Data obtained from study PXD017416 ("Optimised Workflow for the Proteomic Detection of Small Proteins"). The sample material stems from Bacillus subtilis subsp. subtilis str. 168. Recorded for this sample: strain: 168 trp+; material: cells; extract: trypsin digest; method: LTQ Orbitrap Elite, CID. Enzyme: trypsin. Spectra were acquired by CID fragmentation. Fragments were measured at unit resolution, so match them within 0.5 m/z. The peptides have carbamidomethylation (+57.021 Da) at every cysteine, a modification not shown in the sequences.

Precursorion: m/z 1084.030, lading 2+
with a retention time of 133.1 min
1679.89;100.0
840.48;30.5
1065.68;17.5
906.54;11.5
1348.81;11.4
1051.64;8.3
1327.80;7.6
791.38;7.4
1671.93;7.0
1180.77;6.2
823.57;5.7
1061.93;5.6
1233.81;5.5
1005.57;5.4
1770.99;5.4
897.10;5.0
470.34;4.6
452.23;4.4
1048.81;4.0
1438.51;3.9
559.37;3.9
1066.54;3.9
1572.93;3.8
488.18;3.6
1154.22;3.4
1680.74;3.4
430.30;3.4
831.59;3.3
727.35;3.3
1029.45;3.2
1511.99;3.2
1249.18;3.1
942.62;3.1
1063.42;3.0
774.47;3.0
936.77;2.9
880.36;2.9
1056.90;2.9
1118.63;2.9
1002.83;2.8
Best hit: SLSSIPAYDDIVDTMGQNLK
Certainty: very high
Also possible: none
Molecular formula: C93H151N23O34S; Protein match: Polyisoprenyl-teichoic acid--peptidoglycan teichoic acid transferase TagT (tagT, Q7WY78); Taxon: Bacillus subtilis; Observed mass: 2166.045 Da
Labelled peaks: 559.37 is y5, 906.54 is y8, 1005.57 is y9, 1118.63 is y10, 1348.81 is y12, 1679.89 is y15, 840.48 is y15++, 897.10 is y16++, 488.18 is b5, 774.47 is y7-NH3, 831.59 is y15-H2O++, 470.34 is b5-H2O, 1680.74 is y15 M+1